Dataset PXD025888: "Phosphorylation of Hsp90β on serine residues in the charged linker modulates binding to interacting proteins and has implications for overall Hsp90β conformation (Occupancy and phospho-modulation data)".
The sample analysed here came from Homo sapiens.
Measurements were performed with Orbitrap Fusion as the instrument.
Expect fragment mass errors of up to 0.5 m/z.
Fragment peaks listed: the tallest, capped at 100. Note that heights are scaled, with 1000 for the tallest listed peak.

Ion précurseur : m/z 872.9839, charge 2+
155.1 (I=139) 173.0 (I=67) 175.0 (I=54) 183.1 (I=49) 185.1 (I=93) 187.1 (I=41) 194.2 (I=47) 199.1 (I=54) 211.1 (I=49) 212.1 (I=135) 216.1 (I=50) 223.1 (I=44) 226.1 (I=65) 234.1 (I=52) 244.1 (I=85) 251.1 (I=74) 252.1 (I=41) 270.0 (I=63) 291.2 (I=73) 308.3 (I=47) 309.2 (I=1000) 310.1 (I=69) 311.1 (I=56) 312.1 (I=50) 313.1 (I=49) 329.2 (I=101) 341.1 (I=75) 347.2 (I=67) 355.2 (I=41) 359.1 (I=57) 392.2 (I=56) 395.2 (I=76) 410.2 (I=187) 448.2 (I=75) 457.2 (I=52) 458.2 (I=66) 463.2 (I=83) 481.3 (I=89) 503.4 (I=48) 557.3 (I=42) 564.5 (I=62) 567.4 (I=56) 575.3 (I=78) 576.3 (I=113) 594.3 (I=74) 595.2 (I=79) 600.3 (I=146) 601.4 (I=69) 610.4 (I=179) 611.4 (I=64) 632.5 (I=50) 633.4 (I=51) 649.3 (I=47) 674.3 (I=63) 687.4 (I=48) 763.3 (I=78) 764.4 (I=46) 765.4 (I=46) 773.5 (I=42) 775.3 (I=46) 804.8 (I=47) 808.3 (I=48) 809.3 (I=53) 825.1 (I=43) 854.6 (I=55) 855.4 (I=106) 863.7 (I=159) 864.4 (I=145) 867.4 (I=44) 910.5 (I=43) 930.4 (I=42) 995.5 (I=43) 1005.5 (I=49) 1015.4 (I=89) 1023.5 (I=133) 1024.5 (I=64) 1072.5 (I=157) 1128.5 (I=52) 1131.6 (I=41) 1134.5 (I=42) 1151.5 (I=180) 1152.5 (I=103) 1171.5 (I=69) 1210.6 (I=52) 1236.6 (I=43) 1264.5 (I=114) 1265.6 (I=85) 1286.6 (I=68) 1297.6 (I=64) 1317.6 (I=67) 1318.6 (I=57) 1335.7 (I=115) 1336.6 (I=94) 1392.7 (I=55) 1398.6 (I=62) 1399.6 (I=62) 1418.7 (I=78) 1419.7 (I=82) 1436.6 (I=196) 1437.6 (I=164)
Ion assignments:
- y(1) +K[+8.0142], 155.1
- y(2) +G, 212.1
- y(3) +P, 309.2
- y(4) +T, 410.2
- y(5) +A, 481.3
- y(6) +I, 594.3
- y(11), 1210.6
- y(12) +S, 1297.6
- y(13) +T, 1398.6
- b(2) +K[+8.0142]P, 234.1
- b(3) +L, 347.2
- b(4) +T, 448.2
- b(6) +SN, 649.3
- b(7) +C[+57.0215], 809.3
- b(8) +T, 910.5
- b(9) +I, 1023.5
- b(10) +Q, 1151.5
- b(11) +I, 1264.5
- b(12) +A, 1335.7
- b(13) +T, 1436.6
- y(2)-H2O, 194.2
- y(3)-H2O, 291.2
- y(4)-H2O, 392.2
- y(5)-H2O, 463.2
- b(2)-H2O, 216.1
- b(3)-H2O, 329.2
- b(9)-H2O, 1005.5
- b(10)-NH3, 1134.5
- b(12)-H2O, 1317.6
- b(13)-H2O, 1418.7
- b(13)-NH3, 1419.7
- a(9), 995.5
- a(11), 1236.6
- y(6)-H2O or b(10)^2, 576.3
- prec-H2O^2, 863.7
- b(9) 13C, 1024.5
- b(10) 13C, 1152.5
- b(11) 13C, 1265.6
- b(12) 13C, 1336.6
- y(13) 13C, 1399.6
- b(13) 13C, 1437.6
First choice: K[+8.0142]PLTSNC[+57.0215]TIQIATPGK[+8.0142]
Probability: 0.99
Runners-up: none close
Modified residues: a heavy SILAC label on K1, carbamidomethylation on C7 and a heavy SILAC label on K16
Monoisotopic mass: 1743.9524 Da
Backbone bonds with an ion: 14 of 15
From protein: WD repeat-containing protein 43 (WDR43, Q15061)
Residues: 309-324
Residues whose order the peaks leave open: K1-P2